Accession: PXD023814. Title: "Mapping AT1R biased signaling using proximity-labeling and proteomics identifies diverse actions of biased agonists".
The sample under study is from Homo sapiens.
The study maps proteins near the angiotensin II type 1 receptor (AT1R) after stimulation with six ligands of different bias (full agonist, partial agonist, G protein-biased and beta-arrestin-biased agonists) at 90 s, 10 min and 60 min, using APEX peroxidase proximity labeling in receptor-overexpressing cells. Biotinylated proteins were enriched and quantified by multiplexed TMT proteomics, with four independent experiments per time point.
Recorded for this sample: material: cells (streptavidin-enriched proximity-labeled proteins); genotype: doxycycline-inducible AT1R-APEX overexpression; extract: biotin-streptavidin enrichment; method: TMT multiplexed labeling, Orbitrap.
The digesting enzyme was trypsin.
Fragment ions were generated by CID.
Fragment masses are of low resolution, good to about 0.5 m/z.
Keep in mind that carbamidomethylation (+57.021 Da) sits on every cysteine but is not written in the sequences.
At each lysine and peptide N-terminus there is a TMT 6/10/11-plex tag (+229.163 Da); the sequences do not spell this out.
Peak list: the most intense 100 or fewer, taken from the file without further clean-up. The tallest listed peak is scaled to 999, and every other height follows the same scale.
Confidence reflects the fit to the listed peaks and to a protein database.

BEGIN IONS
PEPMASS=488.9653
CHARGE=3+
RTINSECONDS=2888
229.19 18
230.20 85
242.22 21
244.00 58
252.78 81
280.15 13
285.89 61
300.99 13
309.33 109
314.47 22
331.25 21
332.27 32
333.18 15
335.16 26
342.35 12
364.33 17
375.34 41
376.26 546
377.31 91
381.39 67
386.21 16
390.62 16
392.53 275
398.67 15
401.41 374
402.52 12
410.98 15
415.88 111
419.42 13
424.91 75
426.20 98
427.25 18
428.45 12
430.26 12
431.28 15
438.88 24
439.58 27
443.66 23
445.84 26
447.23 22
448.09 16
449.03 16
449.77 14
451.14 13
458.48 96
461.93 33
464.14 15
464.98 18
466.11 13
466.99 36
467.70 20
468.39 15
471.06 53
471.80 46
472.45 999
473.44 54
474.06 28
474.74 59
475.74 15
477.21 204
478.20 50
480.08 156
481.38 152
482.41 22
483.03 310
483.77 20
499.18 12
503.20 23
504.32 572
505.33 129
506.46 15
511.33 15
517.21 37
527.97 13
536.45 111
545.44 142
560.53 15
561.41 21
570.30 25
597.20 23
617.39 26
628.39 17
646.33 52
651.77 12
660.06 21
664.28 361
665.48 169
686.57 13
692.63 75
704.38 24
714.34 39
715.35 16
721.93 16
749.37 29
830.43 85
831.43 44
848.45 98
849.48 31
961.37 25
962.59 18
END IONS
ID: LSSFPSLQK - 99%
Modifications: only the fixed ones
Formula: C62[13C]8H115N13[15N]2O18
Precursor error: -0.9 ppm
Share of listed intensity explained: 61%
Bonds covered: 6 of 8
Source protein: Microtubule-associated serine/threonine-protein kinase 4 (MAST4, O15021)
Protein positions: 2105-2113
Species: Homo sapiens
Precursor neutral mass: 1463.874 Da
Stretches of unproven order: L1-S3
Explained peaks: 376.26 is y1, 504.32 is y2, 252.78 is y2 2+, 617.39 is y3, 309.33 is y3 2+, 704.38 is y4, 401.41 is y5 2+, 474.74 is y6 2+, 517.21 is b3, 664.28 is b4, 848.45 is b6, 481.38 is b7 2+, 545.44 is b8 2+, 830.43 is b6-H2O, 415.88 is b6-H2O 2+, 472.45 is b7-H2O 2+, 536.45 is b8-H2O 2+, 483.03 is precursor-H2O 3+, 377.31 is y1 M+1, 505.33 is y2 M+1, 831.43 is b6-H2O M+1, 849.48 is b6 M+1